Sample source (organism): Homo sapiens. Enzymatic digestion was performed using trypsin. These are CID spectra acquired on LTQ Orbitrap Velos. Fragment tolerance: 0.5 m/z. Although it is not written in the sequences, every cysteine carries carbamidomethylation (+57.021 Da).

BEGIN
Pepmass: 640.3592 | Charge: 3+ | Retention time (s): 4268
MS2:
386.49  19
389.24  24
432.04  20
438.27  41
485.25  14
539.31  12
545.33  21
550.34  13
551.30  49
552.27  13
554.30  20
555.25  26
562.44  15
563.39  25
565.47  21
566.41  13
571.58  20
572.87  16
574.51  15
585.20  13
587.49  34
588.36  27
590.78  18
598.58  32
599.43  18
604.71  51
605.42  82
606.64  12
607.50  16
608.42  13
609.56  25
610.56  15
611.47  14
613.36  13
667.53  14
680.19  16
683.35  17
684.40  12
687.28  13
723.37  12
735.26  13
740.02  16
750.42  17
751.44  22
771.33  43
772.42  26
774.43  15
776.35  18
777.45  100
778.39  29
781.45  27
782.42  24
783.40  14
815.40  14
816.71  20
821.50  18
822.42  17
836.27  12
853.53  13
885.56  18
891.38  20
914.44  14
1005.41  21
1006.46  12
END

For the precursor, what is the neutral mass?
A neutral mass of 1918.056 Da follows from (m/z − 1.00728) × 3.

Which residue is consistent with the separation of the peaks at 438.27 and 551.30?
Peak-to-peak difference 113.03; matches leucine or isoleucine (L/I), residue mass 113.08.

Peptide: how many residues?
The peptide is 17 residues long.

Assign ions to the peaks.
y4+ (438.27); y5+ (551.30); y7+ (777.45); y8+ (891.38); y9+ (1005.41); b6+ (687.28); b7+ (815.40); b8+ (914.44); y5+ 13C (552.27); y7+ 13C (778.39); y9+ 13C (1006.46)

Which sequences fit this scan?
K(+4.03)PSEIQQVNNPELGLSR(+6.02) (99%)

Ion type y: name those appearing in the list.
y4, y5, y7, y8 and y9.